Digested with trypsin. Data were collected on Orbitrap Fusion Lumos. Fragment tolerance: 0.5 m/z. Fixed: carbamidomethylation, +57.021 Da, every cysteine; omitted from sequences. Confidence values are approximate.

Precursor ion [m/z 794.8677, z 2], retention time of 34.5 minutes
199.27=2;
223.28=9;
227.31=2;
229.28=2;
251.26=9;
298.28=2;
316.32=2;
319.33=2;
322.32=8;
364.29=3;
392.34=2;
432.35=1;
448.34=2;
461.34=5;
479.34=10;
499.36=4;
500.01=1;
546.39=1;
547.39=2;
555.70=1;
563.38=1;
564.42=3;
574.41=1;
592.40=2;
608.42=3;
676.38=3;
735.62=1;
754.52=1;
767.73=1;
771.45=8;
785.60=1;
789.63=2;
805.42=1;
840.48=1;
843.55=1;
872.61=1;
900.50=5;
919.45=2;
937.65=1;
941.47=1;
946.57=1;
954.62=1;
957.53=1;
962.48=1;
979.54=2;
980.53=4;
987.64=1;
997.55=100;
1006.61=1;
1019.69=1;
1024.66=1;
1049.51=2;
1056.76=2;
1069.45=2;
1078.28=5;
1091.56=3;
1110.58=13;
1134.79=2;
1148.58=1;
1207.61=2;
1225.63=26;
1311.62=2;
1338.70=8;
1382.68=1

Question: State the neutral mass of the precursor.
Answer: 1587.721 Da; that is (m/z − 1.00728) times 2.

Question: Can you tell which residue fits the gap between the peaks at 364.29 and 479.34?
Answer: The gap is 115.05, which matches aspartate (D), residue mass 115.03.

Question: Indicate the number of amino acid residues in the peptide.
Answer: Residues: 13.

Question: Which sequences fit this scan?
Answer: SYIDLPEYNGDFR - 99%

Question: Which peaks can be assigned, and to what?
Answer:
y2 +FR 322.32
y5 +NGD 608.42
y6 +Y 771.45
y7 +E 900.50
y8 +P 997.55
y8 2+ 499.36
y9 +L 1110.58
y10 +D 1225.63
y11 +I 1338.70
b2 +SY 251.26
b3 +I 364.29
b4 +D 479.34
b5 +L 592.40
y8-NH3 980.53
y10-H2O 1207.61
b4-H2O 461.34
a2 223.28
a5 564.42

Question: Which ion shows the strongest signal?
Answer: It is y8 at m/z 997.55: the last 8 residues (PEYNGDFR), charge 1+.